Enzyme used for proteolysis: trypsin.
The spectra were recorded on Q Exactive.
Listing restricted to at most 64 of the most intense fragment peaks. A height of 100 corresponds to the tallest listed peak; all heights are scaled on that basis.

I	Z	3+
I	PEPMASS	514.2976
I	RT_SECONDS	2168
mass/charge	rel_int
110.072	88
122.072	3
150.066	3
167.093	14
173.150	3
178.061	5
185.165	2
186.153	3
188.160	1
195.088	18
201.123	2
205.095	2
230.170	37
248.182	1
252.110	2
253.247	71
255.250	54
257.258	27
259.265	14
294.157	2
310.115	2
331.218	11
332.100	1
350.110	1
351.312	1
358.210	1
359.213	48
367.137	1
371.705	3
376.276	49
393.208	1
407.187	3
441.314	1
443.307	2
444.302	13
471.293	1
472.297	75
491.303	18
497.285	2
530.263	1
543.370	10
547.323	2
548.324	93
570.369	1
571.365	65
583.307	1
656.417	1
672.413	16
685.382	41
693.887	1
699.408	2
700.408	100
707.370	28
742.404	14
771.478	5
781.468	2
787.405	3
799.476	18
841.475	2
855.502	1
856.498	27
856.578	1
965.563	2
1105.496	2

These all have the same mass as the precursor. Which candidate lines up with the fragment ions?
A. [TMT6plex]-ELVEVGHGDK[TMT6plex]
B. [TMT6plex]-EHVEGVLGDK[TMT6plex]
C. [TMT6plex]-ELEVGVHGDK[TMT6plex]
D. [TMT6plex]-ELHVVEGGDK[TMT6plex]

A = [TMT6plex]-ELVEVGHGDK[TMT6plex].

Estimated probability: 99%
Matched peaks: 376.276: y(1); 491.303: y(2); 548.324: y(3); 685.382: y(4); 742.404: y(5); 371.705: y(5)(2+); 841.475: y(6); 359.213: b(1); 472.297: b(2); 571.365: b(3); 700.408: b(4); 799.476: b(5); 856.498: b(6); 497.285: b(7)(2+); 583.307: b(9)(2+); 781.468: b(5)-H2O; 331.218: a(1); 444.302: a(2); 543.370: a(3); 672.413: a(4); 771.478: a(5); 167.093: int. GH-CO; 195.088: int. GH; 252.110: int. GHG; 294.157: int. VGH; 310.115: int. HGD; 367.137: int. GHGD; 110.072: immonium H; 230.170: intact tag